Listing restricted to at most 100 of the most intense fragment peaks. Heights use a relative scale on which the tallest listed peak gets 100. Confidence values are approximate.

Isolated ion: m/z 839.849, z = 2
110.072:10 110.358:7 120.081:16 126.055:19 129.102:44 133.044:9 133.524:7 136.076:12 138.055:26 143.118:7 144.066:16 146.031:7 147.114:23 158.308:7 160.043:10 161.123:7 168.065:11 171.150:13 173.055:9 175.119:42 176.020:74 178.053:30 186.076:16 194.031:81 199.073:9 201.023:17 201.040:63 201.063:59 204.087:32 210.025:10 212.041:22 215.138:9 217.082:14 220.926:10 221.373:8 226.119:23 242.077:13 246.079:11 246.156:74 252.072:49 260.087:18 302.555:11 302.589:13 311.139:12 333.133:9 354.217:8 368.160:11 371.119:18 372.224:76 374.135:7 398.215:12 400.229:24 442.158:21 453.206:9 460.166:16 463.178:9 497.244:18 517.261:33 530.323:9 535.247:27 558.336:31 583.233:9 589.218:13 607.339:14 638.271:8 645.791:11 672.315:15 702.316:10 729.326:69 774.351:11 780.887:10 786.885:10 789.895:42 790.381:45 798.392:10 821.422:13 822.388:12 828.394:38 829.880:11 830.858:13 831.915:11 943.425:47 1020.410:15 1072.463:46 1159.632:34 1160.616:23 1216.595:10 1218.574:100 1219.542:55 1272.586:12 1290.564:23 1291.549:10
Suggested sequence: DGSEAFEDVGHSSDAR, very high, 99%
Molecular formula: C67H99N21O30
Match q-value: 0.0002
From protein: Uncharacterized protein (GEV33_013068, A0A8J6H8E9)
Position in protein: 3077-3092
Organism: Tenebrio molitor
Order taken from the database: D1-G2, S12-D14
Explained peaks: 110.07 = imm(H), 120.08 = imm(F), 173.06 = b2, 175.12 = y1, 242.08 = b3-H2O, 246.16 = y2, 260.09 = b3, 371.12 = b4-H2O, 442.16 = b5-H2O, 460.17 = b5, 535.25 = y5, 589.22 = b6-H2O, 645.79 = y12^2, 672.32 = y6, 729.33 = y7, 828.39 = y8, 830.86 = precursor-H2O^2, 943.43 = y9, 1072.46 = y10, 1219.54 = y11, 1290.56 = y12

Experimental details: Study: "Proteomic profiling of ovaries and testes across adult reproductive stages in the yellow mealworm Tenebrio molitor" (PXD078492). Sample: Tenebrio molitor. The protein sample was treated with trypsin for digestion. The mass spectrometer used was Q Exactive HF, with HCD as the fragmentation method.